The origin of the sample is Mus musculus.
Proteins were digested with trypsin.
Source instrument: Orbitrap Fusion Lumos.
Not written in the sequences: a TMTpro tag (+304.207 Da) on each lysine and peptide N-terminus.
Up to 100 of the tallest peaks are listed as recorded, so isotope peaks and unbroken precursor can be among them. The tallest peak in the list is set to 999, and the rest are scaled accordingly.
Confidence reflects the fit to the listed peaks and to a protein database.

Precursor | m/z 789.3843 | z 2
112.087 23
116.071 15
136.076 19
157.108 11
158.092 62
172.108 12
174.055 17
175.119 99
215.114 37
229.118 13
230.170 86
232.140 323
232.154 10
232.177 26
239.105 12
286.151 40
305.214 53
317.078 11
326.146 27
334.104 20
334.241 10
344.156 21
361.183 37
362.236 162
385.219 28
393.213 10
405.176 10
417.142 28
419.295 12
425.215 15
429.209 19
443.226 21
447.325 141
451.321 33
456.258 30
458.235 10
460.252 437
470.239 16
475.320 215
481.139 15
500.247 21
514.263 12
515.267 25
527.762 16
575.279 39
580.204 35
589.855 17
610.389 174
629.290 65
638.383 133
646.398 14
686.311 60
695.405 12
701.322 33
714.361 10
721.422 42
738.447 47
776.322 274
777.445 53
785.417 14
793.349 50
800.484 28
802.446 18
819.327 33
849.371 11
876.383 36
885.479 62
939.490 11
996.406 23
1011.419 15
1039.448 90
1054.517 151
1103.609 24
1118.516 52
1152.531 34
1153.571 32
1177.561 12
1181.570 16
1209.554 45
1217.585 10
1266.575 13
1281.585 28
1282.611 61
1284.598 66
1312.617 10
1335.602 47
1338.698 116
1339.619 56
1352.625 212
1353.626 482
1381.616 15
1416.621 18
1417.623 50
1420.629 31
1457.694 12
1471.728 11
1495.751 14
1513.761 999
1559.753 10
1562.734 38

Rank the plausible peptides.
GIYM[Oxidation]W[Dioxidation]DVEGR
Estimated probability: 90%

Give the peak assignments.
- 112.087: R-NH3 immonium
- 136.076: Y immonium
- 157.108: y1-H2O
- 158.092: y1-NH3
- 175.119: y1
- 215.114: y2-NH3
- 232.140: y2
- 305.214: cleaved tag
- 334.241: a1
- 344.156: y3-NH3
- 361.183: y3
- 362.236: b1
- 443.226: y4-NH3
- 447.325: a2
- 460.252: y4
- 475.320: b2
- 481.139: internal-M[Oxidation]W[Dioxidation]D
- 575.279: y5
- 580.204: internal-M[Oxidation]W[Dioxidation]DV
- 610.389: a3
- 638.383: b3
- 721.422: b4-CH4SO
- 776.322: y6-NH3
- 785.417: b4
- 793.349: y6
- 876.383: y7-CH4SO
- 939.490: b5-CH4SO
- 1039.448: y8-CH4SO
- 1054.517: b6-CH4SO
- 1118.516: b6
- 1152.531: y9-CH4SO
- 1217.585: b7

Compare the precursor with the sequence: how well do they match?
The calculated value is m/z 789.3831, and the resulting error is +1.5 ppm.